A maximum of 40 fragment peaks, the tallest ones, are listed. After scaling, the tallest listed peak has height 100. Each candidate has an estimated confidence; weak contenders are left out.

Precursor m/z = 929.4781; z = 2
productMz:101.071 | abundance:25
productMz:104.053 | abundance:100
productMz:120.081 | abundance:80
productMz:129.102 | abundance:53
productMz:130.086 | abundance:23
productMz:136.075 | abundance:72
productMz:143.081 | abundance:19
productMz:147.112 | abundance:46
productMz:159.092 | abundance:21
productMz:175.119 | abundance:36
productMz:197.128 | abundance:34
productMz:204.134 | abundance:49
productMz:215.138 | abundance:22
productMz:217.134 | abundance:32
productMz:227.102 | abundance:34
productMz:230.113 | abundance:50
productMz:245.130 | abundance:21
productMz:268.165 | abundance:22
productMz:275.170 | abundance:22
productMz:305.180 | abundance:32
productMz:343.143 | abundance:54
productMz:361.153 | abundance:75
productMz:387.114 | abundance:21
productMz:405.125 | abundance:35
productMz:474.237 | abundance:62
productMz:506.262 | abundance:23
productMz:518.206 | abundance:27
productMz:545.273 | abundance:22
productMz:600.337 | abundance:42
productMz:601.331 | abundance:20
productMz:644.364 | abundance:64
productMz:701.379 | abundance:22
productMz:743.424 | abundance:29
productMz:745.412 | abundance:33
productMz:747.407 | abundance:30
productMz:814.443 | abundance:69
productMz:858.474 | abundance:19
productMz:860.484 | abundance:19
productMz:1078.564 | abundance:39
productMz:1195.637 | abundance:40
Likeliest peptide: FPGM[Oxidation]TITYALIQMVEK, 0.90
Modified residues: oxidation on M4
Mass error: +0.0 ppm
Matched intensity: 37%
Cleavages seen: 6 of 15
Neutral mass: 1856.942 Da
Residues the ladder does not order: F1-P2, G3-I6, T7-A9, I11-Q12, M13-E15
Explained peaks:
productMz:101.071 | abundance:25 | ann:Q immonium
productMz:104.053 | abundance:100 | ann:M immonium
productMz:120.081 | abundance:80 | ann:F immonium
productMz:129.102 | abundance:53 | ann:y(1)-H2O
productMz:130.086 | abundance:23 | ann:y(1)-NH3
productMz:136.075 | abundance:72 | ann:Y immonium
productMz:143.081 | abundance:19 | ann:?
productMz:147.112 | abundance:46 | ann:y(1)
productMz:159.092 | abundance:21 | ann:?
productMz:175.119 | abundance:36 | ann:?
productMz:197.128 | abundance:34 | ann:?
productMz:204.134 | abundance:49 | ann:?
productMz:215.138 | abundance:22 | ann:?
productMz:217.134 | abundance:32 | ann:a(2)
productMz:227.102 | abundance:34 | ann:?
productMz:230.113 | abundance:50 | ann:?
productMz:245.130 | abundance:21 | ann:b(2)
productMz:268.165 | abundance:22 | ann:?
productMz:275.170 | abundance:22 | ann:?
productMz:305.180 | abundance:32 | ann:?
productMz:343.143 | abundance:54 | ann:?
productMz:361.153 | abundance:75 | ann:?
productMz:387.114 | abundance:21 | ann:?
productMz:405.125 | abundance:35 | ann:?
productMz:474.237 | abundance:62 | ann:?
productMz:506.262 | abundance:23 | ann:y(4)
productMz:518.206 | abundance:27 | ann:?
productMz:545.273 | abundance:22 | ann:?
productMz:600.337 | abundance:42 | ann:?
productMz:601.331 | abundance:20 | ann:?
productMz:644.364 | abundance:64 | ann:?
productMz:701.379 | abundance:22 | ann:?
productMz:743.424 | abundance:29 | ann:?
productMz:745.412 | abundance:33 | ann:?
productMz:747.407 | abundance:30 | ann:y(6)
productMz:814.443 | abundance:69 | ann:?
productMz:858.474 | abundance:19 | ann:?
productMz:860.484 | abundance:19 | ann:y(7)
productMz:1078.564 | abundance:39 | ann:?
productMz:1195.637 | abundance:40 | ann:y(10)

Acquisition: Species of origin: Prorocentrum donghaiense. The protease here was trypsin. Fragmentation: HCD; instrument: Q Exactive HF.